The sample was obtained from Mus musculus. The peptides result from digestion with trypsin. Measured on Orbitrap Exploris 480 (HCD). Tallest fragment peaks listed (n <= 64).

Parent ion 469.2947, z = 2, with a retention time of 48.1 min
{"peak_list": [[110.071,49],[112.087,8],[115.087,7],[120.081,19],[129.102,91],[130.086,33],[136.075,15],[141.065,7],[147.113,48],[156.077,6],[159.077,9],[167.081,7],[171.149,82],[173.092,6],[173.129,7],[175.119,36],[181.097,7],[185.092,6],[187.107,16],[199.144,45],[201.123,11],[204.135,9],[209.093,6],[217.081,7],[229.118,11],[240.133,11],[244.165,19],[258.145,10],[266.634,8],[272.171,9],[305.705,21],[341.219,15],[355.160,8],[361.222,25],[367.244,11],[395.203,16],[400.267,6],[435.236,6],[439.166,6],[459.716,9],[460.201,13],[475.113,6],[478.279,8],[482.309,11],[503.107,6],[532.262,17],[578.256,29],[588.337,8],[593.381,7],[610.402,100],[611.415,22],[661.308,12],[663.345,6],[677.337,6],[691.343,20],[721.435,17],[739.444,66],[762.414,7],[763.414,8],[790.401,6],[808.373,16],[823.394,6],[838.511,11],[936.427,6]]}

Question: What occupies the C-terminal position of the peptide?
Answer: Lysine (K)

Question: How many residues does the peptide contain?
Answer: 8 residues in total.

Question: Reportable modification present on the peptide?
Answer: Nope.

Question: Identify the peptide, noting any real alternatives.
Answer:
- VVEPIRPK, probability 99%

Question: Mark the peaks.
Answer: {"y5": 610.402, "y1-H2O": 129.102, "a2": 171.149, "y6": 739.444, "y1": 147.113, "b2": 199.144, "y1-NH3": 130.086, "y6-H2O++": 361.222, "y5++": 305.705, "y2": 244.165, "y6-H2O": 721.435, "PIR internal": 367.244, "VE-CO internal": 201.123, "y7": 838.511, "VE internal": 229.118, "immonium R-NH3": 112.087, "y5-NH3": 593.381, "y3": 400.267}

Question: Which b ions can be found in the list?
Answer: b2.

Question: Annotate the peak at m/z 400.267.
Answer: The peak at m/z 400.267 is assigned to y3, which represents the last 3 residues (RPK), charge 1+.

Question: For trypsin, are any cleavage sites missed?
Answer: Missed cleavages: none.

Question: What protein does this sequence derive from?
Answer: 2-aminoethanethiol dioxygenase (Ado, Q6PDY2), residues 211 to 218.